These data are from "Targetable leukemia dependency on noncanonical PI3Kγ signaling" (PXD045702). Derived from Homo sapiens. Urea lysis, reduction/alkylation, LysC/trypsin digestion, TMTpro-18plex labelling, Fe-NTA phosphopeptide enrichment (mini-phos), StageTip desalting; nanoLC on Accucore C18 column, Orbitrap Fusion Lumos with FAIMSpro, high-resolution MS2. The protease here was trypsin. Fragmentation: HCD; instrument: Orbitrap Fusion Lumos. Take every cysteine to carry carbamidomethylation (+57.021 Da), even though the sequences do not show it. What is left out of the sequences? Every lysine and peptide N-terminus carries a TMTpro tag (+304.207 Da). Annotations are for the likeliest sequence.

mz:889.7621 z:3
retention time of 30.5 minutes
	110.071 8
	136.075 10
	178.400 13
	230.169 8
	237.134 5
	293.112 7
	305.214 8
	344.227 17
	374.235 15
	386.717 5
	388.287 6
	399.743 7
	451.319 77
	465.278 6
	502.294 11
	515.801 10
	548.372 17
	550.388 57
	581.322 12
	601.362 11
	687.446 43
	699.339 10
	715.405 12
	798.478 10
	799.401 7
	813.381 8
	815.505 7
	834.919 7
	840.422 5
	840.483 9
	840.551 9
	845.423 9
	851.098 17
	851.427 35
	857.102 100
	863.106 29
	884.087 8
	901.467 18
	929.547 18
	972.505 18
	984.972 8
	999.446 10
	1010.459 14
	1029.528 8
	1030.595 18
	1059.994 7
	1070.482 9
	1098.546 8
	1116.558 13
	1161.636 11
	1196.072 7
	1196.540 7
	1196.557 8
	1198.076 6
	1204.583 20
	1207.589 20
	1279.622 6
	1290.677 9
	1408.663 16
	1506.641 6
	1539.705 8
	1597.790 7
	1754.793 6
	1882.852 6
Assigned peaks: 451.319 is y1; 550.388 is y2; 687.446 is y3; 344.227 is y3^2; 815.505 is y4; 929.547 is y5; 465.278 is y5^2; 1030.595 is y6; 515.801 is y6^2; 1161.636 is y7; 581.322 is y7^2; 1290.677 is y8; 1597.790 is y11; 799.401 is y11^2; 834.919 is y12^2; 984.972 is y15^2; 699.339 is b3; 813.381 is b4; 999.446 is b6; 1070.482 is b7; 1506.641 is b11; 798.478 is y4-17; 399.743 is y4-17^2; 502.294 is b2-98; 601.362 is b3-98; 715.405 is b4-98; 901.467 is b6-98; 972.505 is b7-98; 1029.528 is b8-98; 1116.558 is b9-98; 1279.622 is b10-98; 1408.663 is b11-98; 1539.705 is b12-98; 1754.793 is b14-98; 1882.852 is b15-98; 1010.459 is b16-98^2; 1059.994 is b17-98^2; 857.102 is p-98^3; 884.087 is p-17^3; 237.134 is int. HV; 293.112 is int. YE; 110.071 is H immonium; 136.075 is Y immonium; 305.214 is whole tag
Sequences that fit:
1) S[Phospho]QVNGEAGSYEMTNQHVK (prob. 99%)
Modifications: phosphorylation on S1
Elemental formula: C97[13C]14H178N27[15N]4O40PS
Monoisotopic mass: 2666.2657 Da
Precursor error: -0.5 ppm
Bond coverage: 12 of 17
From protein: CTD small phosphatase-like protein 2 (CTDSPL2, Q05D32)
Location: 104-121
Measured neutral mass: 2666.264 Da